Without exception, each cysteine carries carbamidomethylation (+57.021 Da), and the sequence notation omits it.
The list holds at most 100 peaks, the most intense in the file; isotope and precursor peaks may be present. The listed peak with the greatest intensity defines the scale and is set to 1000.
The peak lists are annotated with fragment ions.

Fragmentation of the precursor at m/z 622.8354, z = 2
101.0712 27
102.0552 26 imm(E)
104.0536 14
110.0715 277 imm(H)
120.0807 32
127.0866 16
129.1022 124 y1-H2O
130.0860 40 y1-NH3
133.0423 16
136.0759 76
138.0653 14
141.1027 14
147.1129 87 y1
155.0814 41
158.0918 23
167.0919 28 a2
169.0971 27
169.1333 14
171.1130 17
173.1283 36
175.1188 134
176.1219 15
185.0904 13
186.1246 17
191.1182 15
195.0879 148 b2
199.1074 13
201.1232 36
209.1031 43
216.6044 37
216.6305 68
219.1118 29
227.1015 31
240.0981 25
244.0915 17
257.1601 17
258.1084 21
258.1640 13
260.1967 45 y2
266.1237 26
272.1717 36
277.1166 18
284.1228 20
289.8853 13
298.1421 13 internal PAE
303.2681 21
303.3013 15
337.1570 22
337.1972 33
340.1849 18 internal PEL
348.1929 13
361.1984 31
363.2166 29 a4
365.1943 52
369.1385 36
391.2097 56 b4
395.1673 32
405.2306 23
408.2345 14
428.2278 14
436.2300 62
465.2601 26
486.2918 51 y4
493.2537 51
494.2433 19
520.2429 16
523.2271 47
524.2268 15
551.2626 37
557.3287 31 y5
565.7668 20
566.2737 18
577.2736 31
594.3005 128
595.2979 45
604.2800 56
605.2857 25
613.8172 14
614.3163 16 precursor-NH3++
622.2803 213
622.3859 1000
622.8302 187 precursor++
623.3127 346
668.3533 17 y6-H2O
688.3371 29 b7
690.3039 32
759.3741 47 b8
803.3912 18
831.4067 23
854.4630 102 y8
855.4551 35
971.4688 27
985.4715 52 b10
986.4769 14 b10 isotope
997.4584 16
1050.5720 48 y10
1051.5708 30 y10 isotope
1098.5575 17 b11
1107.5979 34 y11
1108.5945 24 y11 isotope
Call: HGPVPAEAPELK
ID confidence: very high, 99%
Molecular formula: C56H89N15O17
Calculated monoisotopic mass: 1243.6561 Da
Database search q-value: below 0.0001
Measured neutral mass: 1243.656 Da

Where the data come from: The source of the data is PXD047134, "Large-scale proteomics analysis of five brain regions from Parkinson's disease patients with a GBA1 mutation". Sample origin: Homo sapiens. The digestion used trypsin. The instrument in this experiment was Q Exactive HF; ions were fragmented by HCD.